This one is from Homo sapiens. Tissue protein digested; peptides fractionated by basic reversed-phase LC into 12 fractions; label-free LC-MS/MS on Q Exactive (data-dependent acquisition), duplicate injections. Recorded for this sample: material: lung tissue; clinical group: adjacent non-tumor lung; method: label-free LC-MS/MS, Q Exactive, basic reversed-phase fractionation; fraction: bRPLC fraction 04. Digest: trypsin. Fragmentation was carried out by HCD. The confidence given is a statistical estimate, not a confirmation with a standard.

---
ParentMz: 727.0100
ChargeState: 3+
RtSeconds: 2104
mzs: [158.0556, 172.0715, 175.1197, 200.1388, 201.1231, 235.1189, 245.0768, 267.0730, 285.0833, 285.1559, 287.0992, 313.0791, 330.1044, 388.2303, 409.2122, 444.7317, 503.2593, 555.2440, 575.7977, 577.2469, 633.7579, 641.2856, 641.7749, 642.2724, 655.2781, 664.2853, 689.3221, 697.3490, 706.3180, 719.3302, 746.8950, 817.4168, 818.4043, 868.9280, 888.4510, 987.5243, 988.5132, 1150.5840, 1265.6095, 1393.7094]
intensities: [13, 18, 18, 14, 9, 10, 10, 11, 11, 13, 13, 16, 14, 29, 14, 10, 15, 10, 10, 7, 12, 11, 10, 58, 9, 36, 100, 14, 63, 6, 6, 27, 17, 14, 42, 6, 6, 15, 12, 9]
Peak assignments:
175.1197,y1
388.2303,y3
503.2593,y4
689.3221,y6
817.4168,y7
409.2122,y7²⁺
888.4510,y8
444.7317,y8²⁺
987.5243,y9
1150.5840,y10
575.7977,y10²⁺
1265.6095,y11
1393.7094,y12
746.8950,y13²⁺
868.9280,y15²⁺
158.0556,b1
330.1044,b3
313.0791,b3-NH3
200.1388,internal AK
245.0768,internal DE
Leading candidate: [+43.0058]-NGDLDEVKDYVAKGEDVNR (very likely)
PTMs: carbamylation on the N-terminus
Monoisotopic mass: 2178.0189 Da
Precursor error: -4.9 ppm
Share of listed intensity explained: 54%
Bond coverage: 14 of 18
Protein: Myotrophin (MTPN, P58546)
Position in protein: 12-30
Protein's organism: Homo sapiens
Order taken from the database: G2-D3, D5-E6, G14-E15, V17-N18